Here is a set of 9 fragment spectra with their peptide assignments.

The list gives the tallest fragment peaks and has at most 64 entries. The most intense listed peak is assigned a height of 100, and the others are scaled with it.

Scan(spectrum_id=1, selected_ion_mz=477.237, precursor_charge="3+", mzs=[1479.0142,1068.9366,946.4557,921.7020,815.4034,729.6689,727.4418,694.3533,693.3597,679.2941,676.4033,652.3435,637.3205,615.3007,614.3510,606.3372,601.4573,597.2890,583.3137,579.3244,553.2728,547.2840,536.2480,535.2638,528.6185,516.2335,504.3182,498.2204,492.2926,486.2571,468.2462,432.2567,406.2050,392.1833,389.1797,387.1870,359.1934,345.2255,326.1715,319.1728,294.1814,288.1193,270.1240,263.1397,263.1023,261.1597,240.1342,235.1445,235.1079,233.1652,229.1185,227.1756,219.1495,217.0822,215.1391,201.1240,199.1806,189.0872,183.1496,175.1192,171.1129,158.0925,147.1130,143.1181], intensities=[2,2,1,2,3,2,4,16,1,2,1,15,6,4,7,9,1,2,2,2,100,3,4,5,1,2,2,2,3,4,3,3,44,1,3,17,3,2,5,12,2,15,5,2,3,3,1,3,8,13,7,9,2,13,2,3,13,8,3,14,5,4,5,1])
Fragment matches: 175.1192 y_1+, 319.1728 y_3+, 406.2050 y_4+, 553.2728 y_5+, 652.3435 y_6+, 815.4034 y_7+, 217.0822 b_2+, 288.1193 b_3+, 387.1870 b_4+, 486.2571 b_5+, 615.3007 b_6+, 158.0925 y_1-NH3+, 389.1797 y_4-NH3+, 535.2638 y_5-H2O+, 536.2480 y_5-NH3+, 468.2462 b_5-H2O+, 597.2890 b_6-H2O+, 189.0872 a_2+, 359.1934 a_4+, 143.1181 int(AV-CO), 171.1129 int(AV), 201.1240 int(VE-CO), 229.1185 int(VE), 235.1079 int(FS), 235.1445 int(YV-CO), 263.1397 int(YV), 392.1833 int(VEY)
Top hit: SEAVVEYVFSGSR
Confidence: confident, 99%

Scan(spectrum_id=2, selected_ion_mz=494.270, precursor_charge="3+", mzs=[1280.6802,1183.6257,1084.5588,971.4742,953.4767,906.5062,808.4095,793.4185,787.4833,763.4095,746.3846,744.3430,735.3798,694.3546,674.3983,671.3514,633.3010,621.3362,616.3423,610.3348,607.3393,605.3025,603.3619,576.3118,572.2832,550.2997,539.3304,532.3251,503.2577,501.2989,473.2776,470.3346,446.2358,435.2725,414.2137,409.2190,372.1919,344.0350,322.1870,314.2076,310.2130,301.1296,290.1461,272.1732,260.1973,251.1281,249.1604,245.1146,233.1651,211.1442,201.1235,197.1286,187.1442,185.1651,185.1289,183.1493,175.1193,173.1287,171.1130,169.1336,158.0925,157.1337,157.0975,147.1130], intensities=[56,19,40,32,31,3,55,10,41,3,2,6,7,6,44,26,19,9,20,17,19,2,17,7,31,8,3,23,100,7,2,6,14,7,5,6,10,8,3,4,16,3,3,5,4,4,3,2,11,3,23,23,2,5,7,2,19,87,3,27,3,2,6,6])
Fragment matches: 175.1193 y_1+, 322.1870 y_2+, 409.2190 y_3+, 572.2832 y_4+, 671.3514 y_5+, 808.4095 y_6+, 971.4742 y_7+, 1084.5588 y_8+, 1183.6257 y_9+, 1280.6802 y_10+, 201.1235 b_2+, 158.0925 y_1-NH3+, 173.1287 a_2+, 169.1336 int(PV-CO), 183.1493 int(IP-CO), 197.1286 int(PV), 211.1442 int(IP), 301.1296 int(YH), 310.2130 int(IPV), 414.2137 int(LYH), 473.2776 int(PVLY), 610.3348 int(PVLYH)
Top hit: SIPVLYHVYSFR
Confidence: confident, 99%

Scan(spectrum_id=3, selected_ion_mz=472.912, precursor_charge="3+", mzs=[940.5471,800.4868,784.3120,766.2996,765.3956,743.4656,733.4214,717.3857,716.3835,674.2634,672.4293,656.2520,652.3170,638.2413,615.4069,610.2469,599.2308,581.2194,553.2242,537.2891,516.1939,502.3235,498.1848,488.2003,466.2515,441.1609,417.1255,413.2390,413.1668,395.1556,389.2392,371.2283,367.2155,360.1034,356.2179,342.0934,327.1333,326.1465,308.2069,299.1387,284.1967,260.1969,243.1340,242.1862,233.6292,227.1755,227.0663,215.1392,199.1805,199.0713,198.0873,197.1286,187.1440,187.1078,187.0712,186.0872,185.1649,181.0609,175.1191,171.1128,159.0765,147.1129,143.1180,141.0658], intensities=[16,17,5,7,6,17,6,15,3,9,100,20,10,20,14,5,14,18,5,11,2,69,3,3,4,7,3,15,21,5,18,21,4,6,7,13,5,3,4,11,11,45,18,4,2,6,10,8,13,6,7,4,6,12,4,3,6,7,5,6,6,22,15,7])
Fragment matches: 147.1129 y_1+, 260.1969 y_2+, 389.2392 y_3+, 502.3235 y_4+, 615.4069 y_5+, 308.2069 y_5++, 672.4293 y_6+, 743.4656 y_7+, 800.4868 y_8+, 360.1034 b_3+, 516.1939 b_5+, 674.2634 b_7+, 242.1862 y_2-H2O+, 371.2283 y_3-H2O+, 940.5471 y_10-H2O+, 227.0663 b_2-H2O+, 342.0934 b_3-H2O+, 441.1609 b_4-H2O+, 498.1848 b_5-H2O+, 599.2308 b_6-H2O+, 656.2520 b_7-H2O+, 784.3120 b_9-H2O+, 488.2003 a_5+, 141.0658 int(GT-H2O), 143.1180 int(GL-CO), 159.0765 int(GT), 171.1128 int(GL), 186.0872 int(GAG), 199.1805 int(LL-CO), 215.1392 int(LE-CO), 227.1755 int(LL), 243.1340 int(LE), 284.1967 int(GLL), 356.2179 int(LLE), 413.2390 int(GLLE)
Top hit: EDDVGTGAGLLEIK
Confidence: confident, 99%

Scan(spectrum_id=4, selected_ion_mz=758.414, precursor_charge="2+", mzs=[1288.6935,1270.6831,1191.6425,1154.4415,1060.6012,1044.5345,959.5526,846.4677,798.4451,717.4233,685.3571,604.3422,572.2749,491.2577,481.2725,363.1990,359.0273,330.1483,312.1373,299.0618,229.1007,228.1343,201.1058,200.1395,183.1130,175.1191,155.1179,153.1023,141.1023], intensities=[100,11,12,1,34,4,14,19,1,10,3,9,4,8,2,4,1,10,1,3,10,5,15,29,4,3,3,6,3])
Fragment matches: 175.1191 y_1+, 363.1990 y_3+, 491.2577 y_4+, 604.3422 y_5+, 717.4233 y_6+, 846.4677 y_7+, 959.5526 y_8+, 1060.6012 y_9+, 1191.6425 y_10+, 1288.6935 y_11+, 228.1343 b_2+, 1270.6831 y_11-H2O+, 200.1395 a_2+, 201.1058 int(PM-CO), 229.1007 int(PM), 312.1373 int(PMT-H2O), 330.1483 int(PMT), 572.2749 int(PMTLE), 685.3571 int(PMTLEL)
Top hit: NIPMTLELLQSTR
Confidence: confident, 99%

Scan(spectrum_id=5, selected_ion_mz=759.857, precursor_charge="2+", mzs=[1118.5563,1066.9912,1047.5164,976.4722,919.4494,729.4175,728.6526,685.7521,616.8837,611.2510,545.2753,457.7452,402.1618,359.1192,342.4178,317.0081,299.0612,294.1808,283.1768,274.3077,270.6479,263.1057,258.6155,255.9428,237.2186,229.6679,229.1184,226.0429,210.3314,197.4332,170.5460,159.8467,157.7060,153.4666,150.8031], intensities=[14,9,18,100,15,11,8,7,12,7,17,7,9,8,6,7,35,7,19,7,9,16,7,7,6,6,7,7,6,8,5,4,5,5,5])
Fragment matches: 294.1808 y_2+, 919.4494 y_8+, 976.4722 y_9+, 1047.5164 y_10+, 1118.5563 y_11+
Top hit: GDLDAAGPNLEGDFK
Confidence: fairly confident, 90%

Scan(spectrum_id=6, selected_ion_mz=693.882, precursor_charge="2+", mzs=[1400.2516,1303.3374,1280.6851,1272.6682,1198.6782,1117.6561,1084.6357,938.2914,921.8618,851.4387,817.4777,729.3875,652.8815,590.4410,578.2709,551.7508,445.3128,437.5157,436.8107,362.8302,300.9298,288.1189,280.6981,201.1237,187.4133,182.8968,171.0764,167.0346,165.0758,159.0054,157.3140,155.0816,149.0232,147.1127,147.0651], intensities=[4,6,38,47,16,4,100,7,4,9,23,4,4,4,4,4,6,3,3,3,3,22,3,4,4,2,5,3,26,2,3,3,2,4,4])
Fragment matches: 147.1127 y_1+, 445.3128 y_4+, 817.4777 y_8+, 1084.6357 y_11+, 1198.6782 y_12+, 171.0764 b_2-H2O+, 155.0816 int(PG), 201.1237 int(IS)
Top hit: STNPGISIGDVAKK
Confidence: fairly confident, 90%

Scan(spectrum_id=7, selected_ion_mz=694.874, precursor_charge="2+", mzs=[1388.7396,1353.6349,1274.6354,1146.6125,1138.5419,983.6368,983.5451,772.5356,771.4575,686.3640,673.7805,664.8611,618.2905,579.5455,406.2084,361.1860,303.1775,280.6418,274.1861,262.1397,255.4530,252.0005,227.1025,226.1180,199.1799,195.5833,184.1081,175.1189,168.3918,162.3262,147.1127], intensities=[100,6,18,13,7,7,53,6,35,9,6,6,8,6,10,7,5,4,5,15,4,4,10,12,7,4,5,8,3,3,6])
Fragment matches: 147.1127 y_1+, 262.1397 y_2+, 771.4575 y_7+, 983.5451 y_9+, 1146.6125 y_10+, 406.2084 b_3+, 618.2905 b_5+, 226.1180 b_2-NH3+, 686.3640 prec-NH3++, 1388.7396 prec+
Top hit: KNYPDPVSIIDK
Confidence: fairly confident, 90%

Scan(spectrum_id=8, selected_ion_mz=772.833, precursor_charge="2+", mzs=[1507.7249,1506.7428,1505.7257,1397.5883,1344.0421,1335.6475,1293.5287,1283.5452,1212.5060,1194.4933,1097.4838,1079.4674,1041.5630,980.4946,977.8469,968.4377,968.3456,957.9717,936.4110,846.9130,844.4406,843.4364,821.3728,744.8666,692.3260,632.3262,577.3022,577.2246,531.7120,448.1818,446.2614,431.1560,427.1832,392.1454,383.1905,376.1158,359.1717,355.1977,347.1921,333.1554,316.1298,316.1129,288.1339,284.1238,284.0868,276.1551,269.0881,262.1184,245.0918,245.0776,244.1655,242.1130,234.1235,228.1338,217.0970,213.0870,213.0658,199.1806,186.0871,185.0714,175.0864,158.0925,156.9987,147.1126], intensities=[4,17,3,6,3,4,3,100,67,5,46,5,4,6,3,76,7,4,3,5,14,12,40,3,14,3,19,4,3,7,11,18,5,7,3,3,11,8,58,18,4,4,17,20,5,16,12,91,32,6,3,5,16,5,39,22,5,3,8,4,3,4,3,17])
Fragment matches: 147.1126 y_1+, 276.1551 y_2+, 347.1921 y_3+, 446.2614 y_4+, 577.3022 y_5+, 692.3260 y_6+, 821.3728 y_7+, 968.4377 y_8+, 1097.4838 y_9+, 1212.5060 y_10+, 1283.5452 y_11+, 1397.5883 y_12+, 262.1184 b_2+, 333.1554 b_3+, 448.1818 b_4+, 577.2246 b_5+, 1079.4674 y_9-H2O+, 1194.4933 y_10-H2O+, 245.0918 b_2-NH3+, 316.1298 b_3-NH3+, 431.1560 b_4-NH3+, 234.1235 a_2+, 158.0925 int(NA-CO), 186.0871 int(NA), 245.0776 int(DE), 316.1129 int(ADE), 376.1158 int(EDM), 392.1454 int(DEF)
Top hit: FNADEFEDMVAEK
Confidence: confident, 99%

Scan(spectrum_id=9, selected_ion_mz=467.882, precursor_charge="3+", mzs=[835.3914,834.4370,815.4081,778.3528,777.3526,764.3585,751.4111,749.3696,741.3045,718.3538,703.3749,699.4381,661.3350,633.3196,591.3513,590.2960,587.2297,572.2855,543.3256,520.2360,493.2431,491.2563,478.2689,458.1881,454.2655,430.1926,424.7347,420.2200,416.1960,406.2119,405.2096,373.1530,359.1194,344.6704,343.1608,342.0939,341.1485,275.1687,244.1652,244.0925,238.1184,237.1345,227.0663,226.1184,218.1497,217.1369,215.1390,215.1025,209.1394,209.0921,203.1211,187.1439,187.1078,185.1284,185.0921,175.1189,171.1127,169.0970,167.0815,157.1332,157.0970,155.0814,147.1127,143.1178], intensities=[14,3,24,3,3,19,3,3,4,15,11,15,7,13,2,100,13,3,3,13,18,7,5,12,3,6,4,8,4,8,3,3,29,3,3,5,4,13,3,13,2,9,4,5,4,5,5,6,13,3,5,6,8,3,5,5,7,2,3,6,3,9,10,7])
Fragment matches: 147.1127 y_1+, 218.1497 y_2+, 275.1687 y_3+, 406.2119 y_4+, 493.2431 y_5+, 590.2960 y_6+, 661.3350 y_7+, 718.3538 y_8+, 815.4081 y_9+, 244.0925 b_2+, 359.1194 b_3+, 458.1881 b_4+, 587.2297 b_5+, 741.3045 b_7+, 238.1184 y_5-H2O++, 572.2855 y_6-H2O+, 227.0663 b_2-NH3+, 342.0939 b_3-NH3+, 430.1926 a_4+, 155.0814 int(PG), 157.0970 int(PS-CO), 167.0815 int(PS-H2O), 169.0970 int(AP), 185.0921 int(PS), 187.1078 int(DV-CO), 215.1025 int(DV), 226.1184 int(PGA), 343.1608 int(QDV), 373.1530 int(PSMG)
Top hit: DQDVEPGAPSMGAK
Confidence: confident, 99%

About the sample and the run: Source species: Mus musculus. The digest was prepared with trypsin. Spectrometer: Q Exactive HF. Where isotope peaks gave a fragment's charge, it was converted to its singly charged m/z.